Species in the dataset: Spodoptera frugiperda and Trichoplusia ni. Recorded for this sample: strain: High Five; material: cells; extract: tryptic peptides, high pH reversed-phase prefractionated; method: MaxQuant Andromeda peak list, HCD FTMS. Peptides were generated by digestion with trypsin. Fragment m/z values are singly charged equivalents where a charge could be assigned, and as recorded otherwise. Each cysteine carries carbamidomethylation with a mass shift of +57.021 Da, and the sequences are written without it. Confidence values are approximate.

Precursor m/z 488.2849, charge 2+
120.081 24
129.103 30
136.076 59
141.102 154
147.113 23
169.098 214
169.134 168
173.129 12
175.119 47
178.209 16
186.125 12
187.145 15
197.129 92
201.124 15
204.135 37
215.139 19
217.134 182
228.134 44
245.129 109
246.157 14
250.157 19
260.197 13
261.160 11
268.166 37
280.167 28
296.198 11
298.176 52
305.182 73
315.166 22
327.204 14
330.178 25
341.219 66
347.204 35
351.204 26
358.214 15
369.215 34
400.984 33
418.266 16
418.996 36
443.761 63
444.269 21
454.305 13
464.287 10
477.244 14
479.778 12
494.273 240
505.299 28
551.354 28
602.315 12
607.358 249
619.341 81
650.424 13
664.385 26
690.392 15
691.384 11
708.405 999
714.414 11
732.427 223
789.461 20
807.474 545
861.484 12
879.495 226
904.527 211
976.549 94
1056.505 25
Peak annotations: y1 +R 175.119 | y2 +A 246.157 | y3 +T 347.204 | y4 +F 494.273 | y5 +L 607.358 | y6 +T 708.405 | y7 +V 807.474 | y8 +P 904.527 | b2 +AP 169.098 | b3 +V 268.166 | b4 +T 369.215 | y3-NH3 330.178 | y4-NH3 477.244 | y6-H2O 690.392 | y6-NH3 691.384 | y7-H2O 789.461 | y8-H2O 2+ 443.761 | b3-H2O 250.157 | b4-H2O 351.204 | b5-H2O 464.287 | a2 141.102 | a4 341.219 | int. PV-CO 169.134 | int. VT-CO 173.129 | int. TL-CO 187.145 | int. PV 197.129 | int. VT 201.124 | int. TL 215.139 | int. LF 261.160 | int. PVT-H2O 280.167 | int. PVT 298.176 | F immonium 120.081
Putative peptide: APVTLFTAR
Confidence in the match: 99%
Molecular formula: C45H74N12O12
Monoisotopic mass: 974.5549 Da
Cleavages seen: 8 of 8
Residues the ladder does not order: none